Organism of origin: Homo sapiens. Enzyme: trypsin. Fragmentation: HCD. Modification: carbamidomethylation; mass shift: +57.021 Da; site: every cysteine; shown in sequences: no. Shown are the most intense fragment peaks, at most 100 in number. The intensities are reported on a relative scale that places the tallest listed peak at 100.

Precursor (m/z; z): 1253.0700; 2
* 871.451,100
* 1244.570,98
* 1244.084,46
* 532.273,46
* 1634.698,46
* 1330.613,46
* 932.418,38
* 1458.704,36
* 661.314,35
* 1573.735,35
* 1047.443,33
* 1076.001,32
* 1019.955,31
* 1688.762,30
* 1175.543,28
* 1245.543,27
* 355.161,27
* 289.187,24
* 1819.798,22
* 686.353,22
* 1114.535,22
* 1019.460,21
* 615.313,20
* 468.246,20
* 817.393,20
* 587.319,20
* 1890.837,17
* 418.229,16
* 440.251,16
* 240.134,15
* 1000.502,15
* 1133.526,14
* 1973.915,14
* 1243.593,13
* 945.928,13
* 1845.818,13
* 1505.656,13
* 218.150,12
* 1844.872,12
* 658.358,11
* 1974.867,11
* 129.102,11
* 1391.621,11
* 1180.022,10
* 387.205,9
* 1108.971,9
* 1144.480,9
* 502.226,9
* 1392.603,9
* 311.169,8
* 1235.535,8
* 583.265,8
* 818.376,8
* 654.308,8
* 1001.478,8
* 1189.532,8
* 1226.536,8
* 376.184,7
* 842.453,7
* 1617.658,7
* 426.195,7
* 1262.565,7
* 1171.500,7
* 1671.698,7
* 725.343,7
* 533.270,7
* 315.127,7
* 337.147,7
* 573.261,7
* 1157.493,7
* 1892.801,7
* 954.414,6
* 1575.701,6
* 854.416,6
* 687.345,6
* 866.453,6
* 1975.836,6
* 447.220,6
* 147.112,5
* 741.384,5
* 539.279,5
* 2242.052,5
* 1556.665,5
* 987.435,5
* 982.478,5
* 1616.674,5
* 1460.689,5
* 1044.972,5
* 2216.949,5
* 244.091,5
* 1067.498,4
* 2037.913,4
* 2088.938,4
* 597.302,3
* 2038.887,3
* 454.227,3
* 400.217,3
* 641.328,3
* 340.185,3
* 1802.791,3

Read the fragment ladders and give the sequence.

Since the precursor at m/z 1253.0700 has charge 2+, its neutral mass is 2504.125 Da.

y ions: C-terminus first, starting mass water plus a proton (19.018):
y1 147.112: +128.094 = K
y2 218.150: +71.038 = A
y3 289.187: +71.037 = A
y4 418.229: +129.042 = E
y5 532.273: +114.044 = N
y6 661.314: +129.041 = E
y8 871.451: +210.137 = a gap that may be L/I + P (this step gives no order)
y9 1000.502: +129.051 = E
y10 1114.535: +114.033 = N
y11 1243.593: +129.058 = E
y12 1330.613: +87.020 = S
y13 1458.704: +128.091 = K
y14 1573.735: +115.031 = D
y15 1688.762: +115.027 = D
y16 1819.798: +131.036 = M
y17 1890.837: +71.039 = A
y18 2037.913: +147.076 = F
From the last y ion to the intact peptide (MH+): 467.22 = a gap that this step does not resolve

From the N-terminus, the b series, with one proton (1.007) as its origin:
b? 240.134: +239.127 = a gap that this step does not resolve
b? 355.161: +115.027 = D
b? 468.246: +113.085 = L/I
b? 615.313: +147.067 = F
b? 686.353: +71.040 = A
b? 817.393: +131.040 = M
b? 932.418: +115.025 = D
b? 1047.443: +115.025 = D
b? 1175.543: +128.100 = K
b? 1262.565: +87.022 = S
b? 1391.621: +129.056 = E
b? 1505.656: +114.035 = N
b? 1634.698: +129.042 = E
b? 2216.949: +582.251 = a gap that this step does not resolve
Gap between the last b ion and the whole peptide (MH+, less water): 270.17 = a gap that this step does not resolve

These singly charged ions give only part of the sequence: {239.127}DLFAMDDKSENE{210.137}ENEAAK. Leu and Ile weigh the same, so both are written L.

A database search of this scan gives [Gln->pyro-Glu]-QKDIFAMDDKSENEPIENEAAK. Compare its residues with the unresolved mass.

[Gln->pyro-Glu]-QK accounts for the 239.127 gap (calc. 239.127).
PI accounts for the 210.137 gap (calc. 210.137).
Whole peptide: calculated 2504.138 Da, measured 2504.125.

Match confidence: 90%
Ion assignments:
mz,ion
129.10,y1-H2O
147.11,y1
218.15,y2
240.13,b2
244.09,internal EN
289.19,y3
315.13,internal NEA
337.15,b3-H2O
340.19,internal EPI
355.16,b3
376.18,internal DIF
400.22,y4-H2O
418.23,y4
440.25,a4
447.22,internal DIFA
454.23,internal NEPI
468.25,b4
532.27,y5
587.32,a5
597.30,b5-H2O
615.31,b5
654.31,internal PIENEA
658.36,a6
661.31,y6
686.35,b6
817.39,b7
854.42,y8-NH3
871.45,y8
932.42,b8
945.93,y17++
982.48,y9-H2O
987.44,b17++
1000.50,y9
1019.46,y18++
1019.96,y18++ 13C
1047.44,b9
1067.50,y19-NH3++
1076.00,y19++
1114.54,y10
1133.53,y20++
1171.50,b21-NH3++
1175.54,b10
1180.02,b21++
1243.59,y11
1244.08,precursor-H2O++
1244.57,precursor-NH3++
1245.54,b11-NH3
1262.57,b11
1330.61,y12
1391.62,b12
1458.70,y13
1505.66,b13
1573.74,y14
1616.67,b14-H2O
1617.66,b14-NH3
1634.70,b14
1688.76,y15
1802.79,y16-NH3
1819.80,y16
1890.84,y17
2037.91,y18
2216.95,b19